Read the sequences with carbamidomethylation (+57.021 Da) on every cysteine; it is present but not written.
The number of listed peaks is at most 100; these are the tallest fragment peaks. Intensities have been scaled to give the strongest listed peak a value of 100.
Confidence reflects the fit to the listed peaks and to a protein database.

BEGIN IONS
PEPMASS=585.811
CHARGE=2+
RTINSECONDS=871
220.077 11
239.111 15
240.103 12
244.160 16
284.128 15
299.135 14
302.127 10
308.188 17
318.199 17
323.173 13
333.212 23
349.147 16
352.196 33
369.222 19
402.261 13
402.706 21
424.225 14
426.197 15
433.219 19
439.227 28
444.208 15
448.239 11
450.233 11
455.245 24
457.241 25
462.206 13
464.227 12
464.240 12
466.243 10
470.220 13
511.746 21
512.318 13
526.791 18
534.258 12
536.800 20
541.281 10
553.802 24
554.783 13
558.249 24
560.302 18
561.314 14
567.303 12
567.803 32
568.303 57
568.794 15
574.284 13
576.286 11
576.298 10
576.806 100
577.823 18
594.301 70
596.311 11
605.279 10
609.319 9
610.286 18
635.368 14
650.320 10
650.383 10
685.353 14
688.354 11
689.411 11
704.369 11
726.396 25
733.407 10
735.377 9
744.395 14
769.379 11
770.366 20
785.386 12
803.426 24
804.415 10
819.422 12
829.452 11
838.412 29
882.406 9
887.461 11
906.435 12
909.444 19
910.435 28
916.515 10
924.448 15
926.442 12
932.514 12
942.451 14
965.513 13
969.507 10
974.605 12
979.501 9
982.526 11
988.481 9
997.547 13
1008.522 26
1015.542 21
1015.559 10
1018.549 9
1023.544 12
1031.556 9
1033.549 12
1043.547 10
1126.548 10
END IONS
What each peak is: no assignments
Candidate: no reliable match

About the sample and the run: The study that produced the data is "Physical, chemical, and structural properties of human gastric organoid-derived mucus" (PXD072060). Species in the dataset: Homo sapiens and Sus scrofa domesticus. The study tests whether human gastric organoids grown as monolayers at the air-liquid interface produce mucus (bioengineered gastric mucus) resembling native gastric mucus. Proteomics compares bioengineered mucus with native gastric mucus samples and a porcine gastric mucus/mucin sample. The peptides come from proteins digested with trypsin. Which instrument? Bruker Daltonics timsTOF series.